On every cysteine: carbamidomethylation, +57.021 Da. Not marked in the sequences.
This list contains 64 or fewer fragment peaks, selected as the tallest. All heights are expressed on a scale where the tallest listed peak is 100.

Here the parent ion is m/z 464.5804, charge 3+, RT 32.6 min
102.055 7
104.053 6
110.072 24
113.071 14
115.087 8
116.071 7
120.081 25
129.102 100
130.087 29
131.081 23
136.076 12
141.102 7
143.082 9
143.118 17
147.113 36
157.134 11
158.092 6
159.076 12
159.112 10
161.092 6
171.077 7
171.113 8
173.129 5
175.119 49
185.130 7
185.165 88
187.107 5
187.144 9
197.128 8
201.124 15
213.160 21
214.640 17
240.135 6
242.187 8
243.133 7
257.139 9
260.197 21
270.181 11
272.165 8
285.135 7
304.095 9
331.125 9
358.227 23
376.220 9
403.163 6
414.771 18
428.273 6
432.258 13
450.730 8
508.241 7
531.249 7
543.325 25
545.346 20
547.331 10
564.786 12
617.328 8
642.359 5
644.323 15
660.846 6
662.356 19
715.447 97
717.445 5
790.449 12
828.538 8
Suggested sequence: ASTNDLKN[+0.9840]GMVLK [almost certain, 98%]
Chemical formula: C58H102N16O21S; Theoretical neutral mass: 1390.7126 Da; Mass error: +4.8 ppm; Matched intensity: 28%; Bond coverage: 7 of 12; From protein: Elongation factor P (efp, A0ABY6I264); Residues: 2-14; Protein's organism: Streptomyces peucetius; Measured neutral mass: 1390.719 Da; Stretches of unproven order: T3-L6, G9-V11
Fragment ions:
y1-H2O: 129.102
y1: 147.113
y1-NH3: 130.087
a2: 131.081
y2: 260.197
y6: 662.356
b2: 159.076
y7: 790.449
y5: 547.331
y2-H2O: 242.187
y11++: 617.328
imm(M): 104.053
y12++: 660.846

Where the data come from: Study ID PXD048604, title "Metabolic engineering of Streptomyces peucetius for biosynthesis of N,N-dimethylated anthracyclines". The sample was prepared from Streptomyces peucetius subsp. caesius. Digestion of the proteins employed trypsin. The mass spectrometer used was Q Exactive HF, with HCD as the fragmentation method.